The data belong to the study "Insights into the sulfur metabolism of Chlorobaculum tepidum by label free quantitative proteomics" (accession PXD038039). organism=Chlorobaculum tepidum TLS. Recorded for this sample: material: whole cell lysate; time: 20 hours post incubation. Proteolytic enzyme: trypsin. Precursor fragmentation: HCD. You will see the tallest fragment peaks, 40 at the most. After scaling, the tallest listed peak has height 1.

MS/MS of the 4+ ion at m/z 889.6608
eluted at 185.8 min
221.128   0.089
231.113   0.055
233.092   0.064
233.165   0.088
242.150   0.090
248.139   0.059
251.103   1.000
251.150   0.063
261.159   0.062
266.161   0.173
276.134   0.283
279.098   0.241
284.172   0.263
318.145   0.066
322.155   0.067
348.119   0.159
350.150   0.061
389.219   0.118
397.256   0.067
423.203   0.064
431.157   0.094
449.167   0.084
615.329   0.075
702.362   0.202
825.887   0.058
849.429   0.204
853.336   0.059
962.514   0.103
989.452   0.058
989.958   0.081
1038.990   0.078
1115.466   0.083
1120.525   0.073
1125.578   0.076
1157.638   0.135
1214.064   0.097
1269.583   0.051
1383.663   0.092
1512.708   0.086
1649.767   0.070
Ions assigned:
- a2+, 251.103
- internal FQ, 276.134
- y2+, 284.172
- b2+, 279.098
- y7+, 849.429
- y6+, 702.362
- y2-H2O+, 266.161
- b3-H2O+, 348.119
- internal QFL, 389.219
- y8+, 962.514
- y11+, 1383.663
- internal LQ, 242.150
- internal FL-CO, 233.165
- y12+, 1512.708
- b4-H2O+, 449.167
- y16++ isotope, 989.958
- y17++, 1038.990
- y9+, 1125.578
- y5+, 615.329
- y18++, 1120.525
- b13+, 1649.767
- internal WY-CO, 322.155
- y3+, 397.256
- internal FQF, 423.203
- internal LH, 251.150
- internal FL, 261.159
- internal WY, 350.150
- internal FQ-CO, 248.139
- y16++, 989.452
Possible identities:
  DYSTFQFLQWYVAEQHEEEYLFSSMLHK (prob. 99%)
Modifications: none
Formula: C166H227N37O49S
Share of listed intensity explained: 83%
Backbone bonds with an ion: 14 of 27
Taxon: Chlorobaculum tepidum
Stretches of unproven order: D1-Y2, S3-W10, E14-H16, S24-M25, H27-K28